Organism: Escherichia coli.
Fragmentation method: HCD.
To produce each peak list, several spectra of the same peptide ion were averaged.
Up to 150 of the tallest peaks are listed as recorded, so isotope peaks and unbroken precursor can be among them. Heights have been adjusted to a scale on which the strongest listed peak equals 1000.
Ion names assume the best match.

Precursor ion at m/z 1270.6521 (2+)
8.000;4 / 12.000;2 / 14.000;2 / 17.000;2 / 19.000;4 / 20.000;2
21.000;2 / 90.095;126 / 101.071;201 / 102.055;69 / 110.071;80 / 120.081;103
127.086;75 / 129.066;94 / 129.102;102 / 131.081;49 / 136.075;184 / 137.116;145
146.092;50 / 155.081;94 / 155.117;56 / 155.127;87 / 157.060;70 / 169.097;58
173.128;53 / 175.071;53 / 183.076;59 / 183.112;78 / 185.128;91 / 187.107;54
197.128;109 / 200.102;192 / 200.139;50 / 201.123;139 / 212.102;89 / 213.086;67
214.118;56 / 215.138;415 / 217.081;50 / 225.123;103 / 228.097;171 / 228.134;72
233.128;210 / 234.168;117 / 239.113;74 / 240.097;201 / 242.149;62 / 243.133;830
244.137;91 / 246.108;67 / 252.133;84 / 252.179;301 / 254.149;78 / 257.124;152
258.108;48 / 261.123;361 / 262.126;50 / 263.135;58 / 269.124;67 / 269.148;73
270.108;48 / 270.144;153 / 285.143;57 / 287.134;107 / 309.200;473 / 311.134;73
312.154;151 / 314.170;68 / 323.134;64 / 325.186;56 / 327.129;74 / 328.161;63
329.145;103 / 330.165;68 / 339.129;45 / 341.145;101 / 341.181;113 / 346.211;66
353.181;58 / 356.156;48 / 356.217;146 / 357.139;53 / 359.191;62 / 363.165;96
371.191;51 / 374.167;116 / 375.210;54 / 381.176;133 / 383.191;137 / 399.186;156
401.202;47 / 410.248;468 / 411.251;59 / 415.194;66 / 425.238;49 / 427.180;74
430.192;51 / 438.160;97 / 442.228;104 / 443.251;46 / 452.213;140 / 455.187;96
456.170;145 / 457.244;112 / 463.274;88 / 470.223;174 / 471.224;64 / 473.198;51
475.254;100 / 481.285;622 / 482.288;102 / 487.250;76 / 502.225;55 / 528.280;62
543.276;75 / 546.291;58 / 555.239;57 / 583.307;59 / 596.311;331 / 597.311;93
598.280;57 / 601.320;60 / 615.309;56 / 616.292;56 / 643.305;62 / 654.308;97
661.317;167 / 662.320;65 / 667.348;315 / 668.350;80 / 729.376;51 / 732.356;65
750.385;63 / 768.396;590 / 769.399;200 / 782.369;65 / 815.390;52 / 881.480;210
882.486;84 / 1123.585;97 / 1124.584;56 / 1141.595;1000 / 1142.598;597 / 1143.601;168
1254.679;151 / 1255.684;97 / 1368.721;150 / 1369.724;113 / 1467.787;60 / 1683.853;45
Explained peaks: y1 (155.13), y2 (252.18), y3 (309.20), y4 (410.25), y5 (481.29), y6 (596.31), y7 (667.35), y8 (768.40), y9 (881.48), y11 (1141.60), y12 (1254.68), y13 (1368.72), y14 (1467.79), y16 (1683.85), b2 (243.13), b3 (356.22), b4 (443.25), b6 (601.32), b7 (729.38), y1-H2O (137.12), y2-H2O (234.17), y5-H2O (463.27), y8-H2O (750.39), y11-H2O (1123.59), b2-H2O (225.12), b4-H2O (425.24), b6-H2O (583.31), a2 (215.14), internal-GP-CO (127.09), internal-GP (155.08), internal-SS-H2O (157.06), internal-LS-CO (173.13), internal-SS (175.07), internal-LS-H2O (183.11), internal-AQ (200.10), internal-NL-CO (200.14), internal-LS (201.12), internal-VN (214.12), internal-TD (217.08), internal-SSA-H2O (228.10), internal-NL (228.13), internal-PY-CO (233.13), internal-SSA (246.11), internal-QQ (257.12), internal-ADA (258.11), internal-PY (261.12), internal-SAQ-H2O (269.12), internal-SAQ (287.13), internal-ELS-H2O (312.15), internal-NLP (325.19), internal-AQQ (328.16), internal-DVN (329.15), internal-ELS (330.17), internal-LSSA (359.19), internal-SSAQ (374.17), internal-ITAD (401.20), internal-SAQQ (415.19), internal-TDVN (430.19), internal-DVNL (442.23), internal-QQTD (473.20), internal-PYIT (475.25), internal-PYITA (546.29), internal-PYITAD (661.32), Q immonium (101.07), E immonium (102.06), Y immonium (136.08), b2 isotope (244.14), internal-PY isotope (262.13), y4 isotope (411.25), y5 isotope (482.29), y6 isotope (597.31), internal-PYITAD isotope (662.32), y7 isotope (668.35), y8 isotope (769.40), y9 isotope (882.49), y11-H2O isotope (1124.58), y11 isotope (1142.60), y11 2nd isotope (1143.60), y12 isotope (1255.68), y13 isotope (1369.72)
Best candidate: IELSSAQQTDVNLPYITADATGPK(+8)
Probability correct: 99%
Molecular formula: C104[13C]6H178N26[15N]2O40
Protein: Chaperone protein DnaK (dnaK, P0A6Y8)
Position in protein: 271-294
Species: Escherichia coli
Residues the ladder does not order: I1-E2, S5-A6, T9-D10, P14-Y15